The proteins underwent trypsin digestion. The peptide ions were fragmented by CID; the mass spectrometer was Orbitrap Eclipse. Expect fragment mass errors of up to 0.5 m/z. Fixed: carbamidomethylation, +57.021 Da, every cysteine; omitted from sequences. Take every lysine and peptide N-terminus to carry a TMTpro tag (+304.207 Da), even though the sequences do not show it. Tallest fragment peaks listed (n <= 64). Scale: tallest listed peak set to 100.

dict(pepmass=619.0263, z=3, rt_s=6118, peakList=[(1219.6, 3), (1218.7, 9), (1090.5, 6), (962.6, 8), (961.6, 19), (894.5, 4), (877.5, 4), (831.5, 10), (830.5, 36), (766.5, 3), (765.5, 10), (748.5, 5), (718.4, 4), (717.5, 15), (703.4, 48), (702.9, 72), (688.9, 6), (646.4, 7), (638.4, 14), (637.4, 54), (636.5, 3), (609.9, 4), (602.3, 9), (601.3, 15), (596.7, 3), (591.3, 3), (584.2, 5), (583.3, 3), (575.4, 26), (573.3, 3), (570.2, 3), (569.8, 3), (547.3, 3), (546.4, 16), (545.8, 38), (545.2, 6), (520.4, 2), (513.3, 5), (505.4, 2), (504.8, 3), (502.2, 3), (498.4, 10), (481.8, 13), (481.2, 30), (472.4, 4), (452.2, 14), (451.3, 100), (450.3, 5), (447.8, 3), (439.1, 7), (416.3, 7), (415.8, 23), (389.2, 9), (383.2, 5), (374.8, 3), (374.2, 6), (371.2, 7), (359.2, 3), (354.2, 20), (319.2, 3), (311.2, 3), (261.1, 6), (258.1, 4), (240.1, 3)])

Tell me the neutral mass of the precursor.
Evaluating 3 × (m/z − 1.00728) gives 1854.057 Da.

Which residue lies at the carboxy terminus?
That is lysine (K).

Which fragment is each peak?
* 451.3 = y1
* 702.9 = b9++
* 637.4 = y2
* 545.8 = b7++
* 830.5 = b5
* 481.2 = b6++
* 415.8 = b5++
* 961.6 = b6
* 717.5 = b4
* 601.3 = b8-H2O++ or b8-NH3++
* 452.2 = y1 13C
* 638.4 = y2 13C
* 765.5 = y3
* 831.5 = b5 13C
* 1218.7 = b8
* 962.6 = b6 13C
* 646.4 = b3
* 1090.5 = b7
* 513.3 = y5++
* 383.2 = y3++
* 748.5 = y3-NH3
* 894.5 = y4
* 609.9 = b8++
* 472.4 = b6-H2O++
* 718.4 = b4 13C
* 877.5 = y4-NH3
* 447.8 = y4++
* 766.5 = y3 13C
* 1219.6 = b8 13C
* 569.8 = y6++
* 319.2 = y2++

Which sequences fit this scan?
EIVALMEQWK
Confidence in the match: secure, 99%

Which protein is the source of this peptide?
Inosine-5'-monophosphate dehydrogenase (KY5_7548, A0A291QM24), residues 27 to 36; the same sequence is also encoded elsewhere (other genes: 1).

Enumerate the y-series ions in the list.
y1, y2, y3, y4, y5 and y6.